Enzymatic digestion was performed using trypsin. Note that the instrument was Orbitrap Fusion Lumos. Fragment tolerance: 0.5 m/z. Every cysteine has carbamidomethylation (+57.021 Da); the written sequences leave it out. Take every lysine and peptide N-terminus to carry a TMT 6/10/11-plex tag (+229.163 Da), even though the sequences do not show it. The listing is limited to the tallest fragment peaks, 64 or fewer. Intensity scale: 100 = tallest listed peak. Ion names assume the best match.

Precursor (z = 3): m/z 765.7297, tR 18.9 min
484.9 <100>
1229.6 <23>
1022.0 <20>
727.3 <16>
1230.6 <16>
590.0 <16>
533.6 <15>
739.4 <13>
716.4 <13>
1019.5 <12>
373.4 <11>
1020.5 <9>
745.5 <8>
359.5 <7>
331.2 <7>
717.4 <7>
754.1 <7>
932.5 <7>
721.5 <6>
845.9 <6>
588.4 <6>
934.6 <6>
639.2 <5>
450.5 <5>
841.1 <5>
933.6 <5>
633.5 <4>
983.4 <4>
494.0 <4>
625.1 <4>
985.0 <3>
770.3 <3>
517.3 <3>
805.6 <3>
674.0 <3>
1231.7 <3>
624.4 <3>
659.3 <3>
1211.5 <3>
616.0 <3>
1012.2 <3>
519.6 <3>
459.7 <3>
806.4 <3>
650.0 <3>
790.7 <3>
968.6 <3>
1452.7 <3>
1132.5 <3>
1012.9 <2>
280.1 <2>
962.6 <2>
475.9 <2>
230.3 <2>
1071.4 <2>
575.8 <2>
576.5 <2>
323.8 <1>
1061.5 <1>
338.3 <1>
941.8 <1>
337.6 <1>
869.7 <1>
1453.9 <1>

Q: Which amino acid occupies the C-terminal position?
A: R, that is, arginine.

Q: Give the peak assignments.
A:
331.2  y3+
373.4  b3++
450.5  b5++
484.9  b6-H3PO4++
517.3  y5+
533.6  b7-H3PO4++
588.4  y6+
590.0  b8-H3PO4++
633.5  b9-H3PO4++
650.0  y14-H3PO4++
659.3  y7+
716.4  y8+
717.4  y8+ isotope
727.3  y15++ or y16-H3PO4++
745.5  b3+
790.7  b11++
805.6  b13-H3PO4++
841.1  b14-H3PO4++
932.5  y10+
933.6  y10+ isotope
962.6  b17-H3PO4++
968.6  b6-H3PO4+
1012.2  b18-H3PO4++
1019.5  y11+
1020.5  y11+ isotope
1132.5  y12+
1229.6  y13+
1230.6  y13+ isotope
1452.7  y16-H3PO4+
1453.9  y16-H3PO4+ isotope

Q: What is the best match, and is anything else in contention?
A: SKAPGS[Phospho]PLSSEGAAGEGVR (near certain, 99%)